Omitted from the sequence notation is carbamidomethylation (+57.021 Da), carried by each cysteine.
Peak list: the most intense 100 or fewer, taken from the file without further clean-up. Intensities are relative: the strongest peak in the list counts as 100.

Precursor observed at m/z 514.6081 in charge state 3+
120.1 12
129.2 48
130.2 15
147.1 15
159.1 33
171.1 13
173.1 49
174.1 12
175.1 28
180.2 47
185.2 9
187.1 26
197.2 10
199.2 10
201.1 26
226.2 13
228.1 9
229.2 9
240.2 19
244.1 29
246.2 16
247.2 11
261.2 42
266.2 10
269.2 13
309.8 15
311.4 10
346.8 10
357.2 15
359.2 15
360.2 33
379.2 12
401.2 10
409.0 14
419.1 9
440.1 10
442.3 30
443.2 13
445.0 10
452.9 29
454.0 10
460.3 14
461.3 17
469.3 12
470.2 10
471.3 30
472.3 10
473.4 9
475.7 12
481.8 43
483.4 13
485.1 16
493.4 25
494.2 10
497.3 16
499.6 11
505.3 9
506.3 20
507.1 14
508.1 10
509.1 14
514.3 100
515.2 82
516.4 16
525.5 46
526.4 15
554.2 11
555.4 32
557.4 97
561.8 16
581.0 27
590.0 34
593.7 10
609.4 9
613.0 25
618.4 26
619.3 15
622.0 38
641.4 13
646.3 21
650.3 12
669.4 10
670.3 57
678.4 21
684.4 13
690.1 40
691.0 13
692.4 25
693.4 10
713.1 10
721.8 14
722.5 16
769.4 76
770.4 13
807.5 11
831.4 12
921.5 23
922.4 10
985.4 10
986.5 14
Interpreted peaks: a2 = 159.1, y1 = 175.1, y3²⁺ = 180.2, b2 = 187.1, y2 = 246.2, y3 = 359.2, y11³⁺ = 452.9, y12³⁺ = 481.8, y8²⁺ = 493.4, y4 = 506.3, b5 or y9²⁺ = 557.4, y10²⁺ = 622.0, y11²⁺ = 678.4, b12²⁺ = 684.4, y8 = 985.4
Ranked matches:
1. VSLEKNDHLM[Oxidation]LAR, near certain
Mods: oxidation on M10
Molecular formula: C65H112N20O21S
Monoisotopic mass: 1540.8032 Da
Matched intensity: 22%
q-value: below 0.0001
Source protein: Glucose-1-phosphate adenylyltransferase (glgC, P0A6V3)
Neutral mass: 1540.802 Da
Order taken from the database: E4-K5, N6-L9

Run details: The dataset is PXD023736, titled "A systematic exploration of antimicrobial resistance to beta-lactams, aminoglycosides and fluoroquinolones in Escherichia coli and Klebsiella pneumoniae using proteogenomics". Organism: Escherichia coli. Recorded for this sample: material: cell pellet; medium: Mueller-Hinton II broth; time: overnight culture. Digestion of the proteins employed trypsin. Which instrument and fragmentation? Orbitrap Fusion Lumos and HCD. MS2 resolution: low (0.5 m/z tolerance).